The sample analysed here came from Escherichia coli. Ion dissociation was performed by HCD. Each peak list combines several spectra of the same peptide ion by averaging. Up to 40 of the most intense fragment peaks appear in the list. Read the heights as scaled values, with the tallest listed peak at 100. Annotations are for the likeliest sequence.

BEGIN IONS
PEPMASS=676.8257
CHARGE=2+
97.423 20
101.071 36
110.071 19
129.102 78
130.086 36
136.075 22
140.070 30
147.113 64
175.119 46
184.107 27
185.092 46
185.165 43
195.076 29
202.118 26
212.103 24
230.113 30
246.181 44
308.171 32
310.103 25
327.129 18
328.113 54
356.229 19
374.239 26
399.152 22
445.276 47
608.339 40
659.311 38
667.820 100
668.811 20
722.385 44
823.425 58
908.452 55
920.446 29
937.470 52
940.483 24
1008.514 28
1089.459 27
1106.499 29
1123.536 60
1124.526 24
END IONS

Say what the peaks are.
147.11 y1, 246.18 y2, 374.24 y3, 445.28 y4, 608.34 y5, 722.39 y6, 823.43 y7, 937.47 y8, 1008.51 y9, 1123.54 y10, 230.11 b2, 129.10 y1-H2O, 130.09 y1-NH3, 356.23 y3-H2O, 920.45 y8-NH3, 212.10 b2-H2O, 327.13 b3-H2O, 328.11 b3-NH3, 399.15 b4-NH3, 1089.46 b10-H2O, 101.07 a1, 202.12 a2, 667.82 precursor-H2O^2+, 136.08 Y immonium, 1124.53 y10 iso1

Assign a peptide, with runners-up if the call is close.
QTDANTNYAQVK (99%)

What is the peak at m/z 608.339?
What appears at m/z 608.339 is y5, namely the last 5 residues (YAQVK), charge 1+.

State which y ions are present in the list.
y1, y2, y3, y4, y5, y6, y7, y8, y9 and y10.

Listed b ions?
b2.